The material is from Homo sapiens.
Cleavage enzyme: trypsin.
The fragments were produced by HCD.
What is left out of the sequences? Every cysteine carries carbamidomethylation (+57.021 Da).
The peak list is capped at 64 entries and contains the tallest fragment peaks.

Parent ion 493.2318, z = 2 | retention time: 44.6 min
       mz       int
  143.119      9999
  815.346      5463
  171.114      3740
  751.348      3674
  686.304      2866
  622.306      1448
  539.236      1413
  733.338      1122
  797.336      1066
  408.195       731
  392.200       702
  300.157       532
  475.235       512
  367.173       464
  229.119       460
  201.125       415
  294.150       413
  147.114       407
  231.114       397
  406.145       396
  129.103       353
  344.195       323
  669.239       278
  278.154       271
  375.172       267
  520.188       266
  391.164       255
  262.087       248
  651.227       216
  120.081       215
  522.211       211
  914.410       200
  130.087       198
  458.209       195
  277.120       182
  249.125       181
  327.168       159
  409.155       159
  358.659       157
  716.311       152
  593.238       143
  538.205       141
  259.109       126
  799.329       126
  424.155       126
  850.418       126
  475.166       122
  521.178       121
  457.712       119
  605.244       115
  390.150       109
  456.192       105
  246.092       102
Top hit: AVEFMNM[Oxidation]K (0.60); AVEFM[Oxidation]NMK (0.35)
From protein: Probable methyltransferase-like protein 25 (METTL25, Q8N6Q8); Taxon: Homo sapiens; Neutral mass: 984.449 Da
Fragment matches for the leading candidate: 120.08: F immonium, 129.10: y(1)-H2O, 130.09: y(1)-NH3, 143.12: a(2), 147.11: y(1), 171.11: b(2), 201.13: VE-CO internal, 229.12: VE internal, 246.09: MN internal, 262.09: NM[Oxidation] internal, 277.12: y(2)-NH3, 294.15: y(2), 300.16: b(3), 344.20: y(3)-CH4SO, 391.16: y(3)-NH3, 408.20: y(3), 457.71: y(7) 2+, 475.24: y(4)-CH4SO, 522.21: y(4)-NH3, 539.24: y(4), 622.31: y(5)-CH4SO, 686.30: y(5), 751.35: y(6)-CH4SO, 797.34: y(6)-H2O, 815.35: y(6), 850.42: y(7)-CH4SO, 914.41: y(7)